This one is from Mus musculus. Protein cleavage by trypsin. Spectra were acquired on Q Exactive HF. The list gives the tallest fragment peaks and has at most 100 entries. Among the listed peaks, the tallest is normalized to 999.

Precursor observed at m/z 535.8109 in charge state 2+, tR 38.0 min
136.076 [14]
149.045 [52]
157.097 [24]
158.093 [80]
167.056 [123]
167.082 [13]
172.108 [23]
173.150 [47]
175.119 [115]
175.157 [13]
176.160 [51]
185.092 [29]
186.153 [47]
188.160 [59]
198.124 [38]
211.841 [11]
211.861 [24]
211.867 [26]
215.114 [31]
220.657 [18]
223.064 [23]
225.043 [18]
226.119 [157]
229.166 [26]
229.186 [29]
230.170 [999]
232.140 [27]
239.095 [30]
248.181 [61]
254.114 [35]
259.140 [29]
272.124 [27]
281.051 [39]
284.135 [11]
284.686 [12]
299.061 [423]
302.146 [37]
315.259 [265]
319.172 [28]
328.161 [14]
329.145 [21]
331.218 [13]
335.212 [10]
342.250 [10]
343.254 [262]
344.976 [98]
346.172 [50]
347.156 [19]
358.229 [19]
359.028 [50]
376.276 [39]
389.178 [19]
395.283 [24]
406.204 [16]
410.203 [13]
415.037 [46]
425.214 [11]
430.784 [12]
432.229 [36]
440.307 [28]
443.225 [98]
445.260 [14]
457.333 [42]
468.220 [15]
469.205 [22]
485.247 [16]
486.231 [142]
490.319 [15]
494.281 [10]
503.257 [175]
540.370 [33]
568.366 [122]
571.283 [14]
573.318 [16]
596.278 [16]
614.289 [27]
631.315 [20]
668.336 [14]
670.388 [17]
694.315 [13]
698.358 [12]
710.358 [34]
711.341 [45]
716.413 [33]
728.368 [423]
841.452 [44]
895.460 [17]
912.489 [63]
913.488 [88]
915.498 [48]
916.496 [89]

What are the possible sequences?
1) [TMT6plex]-LPQPSSGR: 99%

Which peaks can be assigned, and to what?
158.093 [y1-NH3], 175.119 [y1], 215.114 [y2-NH3], 230.170 [whole tag], 232.140 [y2], 254.114 [int. PSS-H2O], 272.124 [int. PSS], 302.146 [y3-NH3], 315.259 [a1], 319.172 [y3], 329.145 [int. PSSG], 343.254 [b1], 389.178 [y4-NH3], 406.204 [y4], 410.203 [int. PQPS], 440.307 [b2], 485.247 [y5-H2O], 486.231 [y5-NH3], 503.257 [y5], 540.370 [a3], 568.366 [b3], 614.289 [y6-NH3], 631.315 [y6], 710.358 [y7-H2O], 711.341 [y7-NH3], 728.368 [y7]

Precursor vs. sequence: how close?
The calculated value is m/z 535.8114, and the resulting error is -1.0 ppm.

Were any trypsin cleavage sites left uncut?
None.

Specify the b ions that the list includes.
b1, b2 and b3.

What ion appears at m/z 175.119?
At m/z 175.119: y1, corresponding to the last residue (R), charge 1+.